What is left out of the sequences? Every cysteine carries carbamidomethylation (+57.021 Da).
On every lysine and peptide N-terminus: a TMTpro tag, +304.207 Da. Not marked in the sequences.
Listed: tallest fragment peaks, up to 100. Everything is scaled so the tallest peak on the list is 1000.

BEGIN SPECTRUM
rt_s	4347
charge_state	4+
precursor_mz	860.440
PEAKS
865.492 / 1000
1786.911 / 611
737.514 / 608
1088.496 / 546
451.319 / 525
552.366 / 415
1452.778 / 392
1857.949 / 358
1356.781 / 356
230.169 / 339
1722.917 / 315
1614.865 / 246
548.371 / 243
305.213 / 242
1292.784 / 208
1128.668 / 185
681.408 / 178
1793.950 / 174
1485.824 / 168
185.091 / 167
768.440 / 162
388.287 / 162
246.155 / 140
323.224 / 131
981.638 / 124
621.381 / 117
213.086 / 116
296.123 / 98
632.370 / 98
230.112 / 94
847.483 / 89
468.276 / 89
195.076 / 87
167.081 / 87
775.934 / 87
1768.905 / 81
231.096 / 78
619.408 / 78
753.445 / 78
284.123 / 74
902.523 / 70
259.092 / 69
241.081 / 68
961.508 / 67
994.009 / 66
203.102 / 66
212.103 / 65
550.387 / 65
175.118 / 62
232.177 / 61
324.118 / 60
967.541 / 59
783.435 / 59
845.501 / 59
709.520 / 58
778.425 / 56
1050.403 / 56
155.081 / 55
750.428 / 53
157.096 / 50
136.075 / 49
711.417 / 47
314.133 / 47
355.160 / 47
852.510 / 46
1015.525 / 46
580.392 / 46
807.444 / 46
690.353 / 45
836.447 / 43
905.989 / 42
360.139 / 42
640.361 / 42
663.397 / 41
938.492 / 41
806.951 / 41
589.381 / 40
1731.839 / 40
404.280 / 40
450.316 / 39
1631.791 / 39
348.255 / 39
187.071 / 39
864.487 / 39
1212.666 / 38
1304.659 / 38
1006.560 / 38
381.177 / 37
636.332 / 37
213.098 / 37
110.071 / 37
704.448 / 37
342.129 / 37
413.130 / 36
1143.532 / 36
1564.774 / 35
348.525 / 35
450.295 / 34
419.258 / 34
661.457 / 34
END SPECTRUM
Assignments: 157.096 PS-CO internal, 167.081 PS-H2O internal, 185.091 PS internal, 187.071 EG internal, 203.102 TE-CO internal, 212.103 QT-H2O internal, 213.086 TE-H2O internal, 230.112 QT internal, 231.096 TE internal, 241.081 EE-H2O internal, 259.092 EE internal, 296.123 PSE-H2O internal, 305.213 cleaved tag, 314.133 PSE internal, 342.129 TEE-H2O internal, 360.139 TEE internal, 451.319 y1+, 552.366 y2+, 621.381 b5++, 663.397 y3-H2O+, 681.408 y3+, 709.520 a1+, 737.514 b1+, 750.428 y4-H2O+, 768.440 y4+, 836.447 b9++, 847.483 y5-H2O+, 865.492 y5+, 981.638 b3+, 1128.668 b4+, 1292.784 b6-CH4SO+, 1356.781 b6+, 1485.824 b7+, 1564.774 y11-NH3+, 1614.865 b8+, 1722.917 b10-CH4SO+, 1768.905 b10-H2O+, 1786.911 b10+, 1793.950 b11-CH4SO+, 1857.949 b11+
Match: KPFM[Oxidation]LDEEGDAQTEETQPSETK
Match confidence: high
Modified residues: oxidation on M4; Molecular formula: C129[13C]21H239N29[15N]6O53S; Explained intensity: 62%; Bonds covered: 15 of 21; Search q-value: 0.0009; Source protein: Eukaryotic translation initiation factor 2 subunit 2 (Eif2s2, Q99L45); Position in protein: 21-42; Observed mass: 3437.731 Da

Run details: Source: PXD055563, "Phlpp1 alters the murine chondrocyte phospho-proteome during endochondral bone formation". Sample: Mus musculus. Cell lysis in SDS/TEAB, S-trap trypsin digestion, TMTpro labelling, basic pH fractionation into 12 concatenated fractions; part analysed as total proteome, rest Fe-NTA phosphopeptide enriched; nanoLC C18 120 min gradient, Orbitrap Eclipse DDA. The sample: material: chondrocytes; extract: total protein (unenriched); fraction: 12. Digest: trypsin.